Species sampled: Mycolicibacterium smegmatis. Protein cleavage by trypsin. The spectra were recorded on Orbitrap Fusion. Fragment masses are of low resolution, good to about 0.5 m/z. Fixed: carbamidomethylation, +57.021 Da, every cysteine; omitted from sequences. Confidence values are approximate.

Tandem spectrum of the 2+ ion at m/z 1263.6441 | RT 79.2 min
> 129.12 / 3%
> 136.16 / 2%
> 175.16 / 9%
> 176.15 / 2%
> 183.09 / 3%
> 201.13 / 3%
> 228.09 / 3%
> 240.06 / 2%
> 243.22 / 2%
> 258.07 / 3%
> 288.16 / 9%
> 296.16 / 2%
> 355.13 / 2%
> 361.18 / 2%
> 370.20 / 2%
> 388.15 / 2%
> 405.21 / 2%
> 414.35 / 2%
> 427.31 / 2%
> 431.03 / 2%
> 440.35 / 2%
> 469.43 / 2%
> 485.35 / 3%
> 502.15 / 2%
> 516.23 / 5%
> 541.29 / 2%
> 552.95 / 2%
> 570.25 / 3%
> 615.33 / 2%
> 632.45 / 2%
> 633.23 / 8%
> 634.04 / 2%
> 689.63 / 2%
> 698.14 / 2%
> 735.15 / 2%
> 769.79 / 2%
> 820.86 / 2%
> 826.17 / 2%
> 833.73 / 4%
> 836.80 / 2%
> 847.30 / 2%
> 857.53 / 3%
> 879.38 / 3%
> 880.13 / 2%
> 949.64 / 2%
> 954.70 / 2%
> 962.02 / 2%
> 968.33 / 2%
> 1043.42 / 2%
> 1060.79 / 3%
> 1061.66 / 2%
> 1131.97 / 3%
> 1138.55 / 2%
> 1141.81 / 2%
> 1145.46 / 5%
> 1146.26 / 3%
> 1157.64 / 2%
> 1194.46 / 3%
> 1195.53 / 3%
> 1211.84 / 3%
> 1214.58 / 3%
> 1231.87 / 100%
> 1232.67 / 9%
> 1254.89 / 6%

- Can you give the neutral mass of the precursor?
  Computed: 2525.274 Da. Method: (m/z − 1.00728) × 2.

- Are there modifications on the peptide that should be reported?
  Yes, modified as follows: oxidation on M4.

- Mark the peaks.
  175.16,y1
288.16,y2
516.23,y4
879.38,y7
633.23,y10++
201.13,b2
258.07,b3
502.15,b5
847.30,b8
183.09,b2-H2O
240.06,b3-H2O

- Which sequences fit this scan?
  * LSGM[+15.9949]PVVFWLDTERPHEVELR: 0.99

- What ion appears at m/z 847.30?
  m/z 847.30 is assigned as b8, that is, the first 8 residues (LSGMPVVF), charge 1+.

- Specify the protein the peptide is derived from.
  Isocitrate dehydrogenase [NADP] (MSMEG_1654, A0QSZ3), residues 482 to 502.

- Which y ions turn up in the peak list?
  y1, y2, y4, y7 and y10.

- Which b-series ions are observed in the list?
  b2, b3, b5 and b8.